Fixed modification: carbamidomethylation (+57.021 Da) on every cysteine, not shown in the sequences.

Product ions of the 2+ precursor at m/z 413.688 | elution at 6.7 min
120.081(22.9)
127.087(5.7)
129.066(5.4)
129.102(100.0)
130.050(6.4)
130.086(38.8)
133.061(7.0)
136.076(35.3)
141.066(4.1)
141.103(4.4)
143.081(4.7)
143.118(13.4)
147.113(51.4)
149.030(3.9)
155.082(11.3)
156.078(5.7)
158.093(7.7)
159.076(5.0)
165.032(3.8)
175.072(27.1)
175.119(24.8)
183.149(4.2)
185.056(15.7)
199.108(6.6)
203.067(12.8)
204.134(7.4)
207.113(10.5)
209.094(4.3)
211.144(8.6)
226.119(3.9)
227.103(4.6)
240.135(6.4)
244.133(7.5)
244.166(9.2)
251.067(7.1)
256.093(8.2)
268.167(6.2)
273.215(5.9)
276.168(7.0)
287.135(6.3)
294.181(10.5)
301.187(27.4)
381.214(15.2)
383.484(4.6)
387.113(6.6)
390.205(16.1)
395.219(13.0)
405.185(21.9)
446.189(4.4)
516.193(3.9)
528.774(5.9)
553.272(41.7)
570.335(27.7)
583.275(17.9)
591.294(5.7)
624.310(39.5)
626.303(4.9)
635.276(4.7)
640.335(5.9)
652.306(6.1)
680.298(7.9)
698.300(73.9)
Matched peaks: Y immonium at 136.076, y1-NH3 at 158.093, a2 at 175.072, y1 at 175.119, b2-H2O at 185.056, b2 at 203.067, b3-H2O at 256.093, y2 at 276.168, y3 at 390.205, y4 at 553.272, y5 at 624.310
Hits:
- DSAYNTR, probability 0.99
PTMs: none
Calculated monoisotopic mass: 825.3617 Da
Share of listed intensity explained: 26%
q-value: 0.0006
Protein's organism: Homo sapiens
Measured neutral mass: 825.361 Da
Order not shown by the fragments: D1-S2
Looks chimeric with: KDSDSFK, 2+, precursor 413.70. Ions: y1 at 147.113, y2 at 294.181, y3 at 381.214, b4 at 446.189, y5 at 583.275, y6 at 698.300

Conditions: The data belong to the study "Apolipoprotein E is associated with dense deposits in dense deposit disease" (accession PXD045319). The sample was sourced from Homo sapiens. Conditions of this sample: material: laser-microdissected glomeruli (FFPE kidney biopsy). Cleaved with trypsin.